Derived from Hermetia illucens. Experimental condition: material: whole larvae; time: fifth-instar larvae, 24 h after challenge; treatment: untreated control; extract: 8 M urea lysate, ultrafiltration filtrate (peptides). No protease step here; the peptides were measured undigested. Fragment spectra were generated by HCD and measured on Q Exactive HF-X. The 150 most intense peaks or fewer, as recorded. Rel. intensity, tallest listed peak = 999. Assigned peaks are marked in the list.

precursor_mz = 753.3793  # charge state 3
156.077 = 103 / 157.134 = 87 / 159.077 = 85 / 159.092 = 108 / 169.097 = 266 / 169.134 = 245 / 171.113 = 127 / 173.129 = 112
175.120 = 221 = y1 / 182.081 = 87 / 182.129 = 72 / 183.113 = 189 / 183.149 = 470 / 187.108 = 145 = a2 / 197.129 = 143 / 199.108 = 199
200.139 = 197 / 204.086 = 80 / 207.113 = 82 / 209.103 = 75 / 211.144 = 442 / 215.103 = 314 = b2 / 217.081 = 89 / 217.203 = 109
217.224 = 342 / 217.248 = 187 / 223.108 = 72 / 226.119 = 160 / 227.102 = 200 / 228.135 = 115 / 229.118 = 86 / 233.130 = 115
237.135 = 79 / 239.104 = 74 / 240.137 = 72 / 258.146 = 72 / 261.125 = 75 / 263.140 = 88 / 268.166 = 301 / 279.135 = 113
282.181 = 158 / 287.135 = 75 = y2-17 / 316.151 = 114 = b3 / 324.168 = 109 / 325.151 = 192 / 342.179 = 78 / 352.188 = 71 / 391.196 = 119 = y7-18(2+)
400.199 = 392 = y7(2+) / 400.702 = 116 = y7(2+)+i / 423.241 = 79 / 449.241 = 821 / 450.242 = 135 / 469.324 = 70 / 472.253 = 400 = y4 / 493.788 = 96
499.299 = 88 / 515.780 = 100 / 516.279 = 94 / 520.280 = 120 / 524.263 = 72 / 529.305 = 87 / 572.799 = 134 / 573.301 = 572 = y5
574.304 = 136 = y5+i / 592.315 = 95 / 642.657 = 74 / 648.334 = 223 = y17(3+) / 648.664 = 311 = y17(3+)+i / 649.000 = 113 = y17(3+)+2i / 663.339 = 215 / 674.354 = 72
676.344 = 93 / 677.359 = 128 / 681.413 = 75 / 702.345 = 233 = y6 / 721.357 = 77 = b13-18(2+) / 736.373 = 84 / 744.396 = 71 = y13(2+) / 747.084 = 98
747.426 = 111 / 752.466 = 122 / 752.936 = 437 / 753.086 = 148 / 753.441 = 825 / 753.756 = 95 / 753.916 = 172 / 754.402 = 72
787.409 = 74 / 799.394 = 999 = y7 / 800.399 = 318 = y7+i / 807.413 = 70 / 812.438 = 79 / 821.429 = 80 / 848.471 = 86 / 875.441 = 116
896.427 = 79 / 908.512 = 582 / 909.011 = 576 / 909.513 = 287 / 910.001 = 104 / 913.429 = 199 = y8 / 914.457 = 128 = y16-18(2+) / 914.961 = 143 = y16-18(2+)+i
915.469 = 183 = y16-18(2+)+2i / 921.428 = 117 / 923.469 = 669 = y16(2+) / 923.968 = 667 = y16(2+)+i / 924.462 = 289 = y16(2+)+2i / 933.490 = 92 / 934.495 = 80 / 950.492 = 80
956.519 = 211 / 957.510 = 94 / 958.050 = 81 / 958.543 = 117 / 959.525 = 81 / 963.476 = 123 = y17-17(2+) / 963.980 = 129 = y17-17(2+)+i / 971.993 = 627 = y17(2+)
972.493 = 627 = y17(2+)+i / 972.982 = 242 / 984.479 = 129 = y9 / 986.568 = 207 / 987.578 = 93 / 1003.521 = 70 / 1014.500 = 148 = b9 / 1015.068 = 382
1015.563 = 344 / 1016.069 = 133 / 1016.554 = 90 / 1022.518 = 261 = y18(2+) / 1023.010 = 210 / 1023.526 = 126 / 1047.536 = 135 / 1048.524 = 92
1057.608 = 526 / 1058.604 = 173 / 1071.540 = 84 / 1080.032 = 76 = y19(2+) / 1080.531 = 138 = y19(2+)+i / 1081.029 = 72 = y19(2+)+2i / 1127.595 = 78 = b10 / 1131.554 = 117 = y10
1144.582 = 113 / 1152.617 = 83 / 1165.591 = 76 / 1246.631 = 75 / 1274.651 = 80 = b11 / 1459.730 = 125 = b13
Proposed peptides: {"VDTPPNFRSIFANPETPAER": "firm, 99%"}
Error: +1.5 ppm
Explained intensity: 37%
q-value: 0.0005
Organism: Hermetia illucens
Neutral mass: 2257.116 Da